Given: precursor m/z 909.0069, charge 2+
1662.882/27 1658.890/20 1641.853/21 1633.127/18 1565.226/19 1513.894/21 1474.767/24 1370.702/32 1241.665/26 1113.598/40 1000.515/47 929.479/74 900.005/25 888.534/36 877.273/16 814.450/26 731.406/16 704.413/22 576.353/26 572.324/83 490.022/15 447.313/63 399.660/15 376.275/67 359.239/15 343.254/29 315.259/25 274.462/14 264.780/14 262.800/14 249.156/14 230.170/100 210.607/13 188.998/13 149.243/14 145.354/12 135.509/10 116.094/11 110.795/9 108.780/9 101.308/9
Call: (tmt)-LNDLEDALQQ(deam)AK(tmt), probability 99%
Mods: a TMT 6/10/11-plex tag on the N-terminus, deamidation on Q10 and a TMT 6/10/11-plex tag on K12
Formula: C73[13C]8H135N17[15N]2O27
Precursor error: +0.5 ppm
Matched intensity: 68%
Backbone bonds with an ion: 9 of 11
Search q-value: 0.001
Protein: Keratin, type II cytoskeletal 1 (KRT1, P04264)
Location: 444-455
Organism: Homo sapiens
Stretches of unproven order: N2-D3, L4-E5
Ions assigned: 230.170 -> tag ion; 572.324 -> b_3; 929.479 -> b_6; 376.275 -> y_1; 447.313 -> y_2; 1000.515 -> b_7; 1113.598 -> b_8; 888.534 -> y_6; 1370.702 -> b_10; 343.254 -> b_1; 576.353 -> y_3; 814.450 -> b_5; 1241.665 -> b_9; 900.005 -> precursor-H2O++; 315.259 -> a_1; 1474.767 -> y_11; 704.413 -> y_4

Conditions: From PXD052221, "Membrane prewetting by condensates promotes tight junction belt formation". The sample originates from Canis lupus familiaris. Experimental condition: strain: MDCK-II. Enzyme: trypsin. These spectra were measured on Orbitrap Fusion Lumos.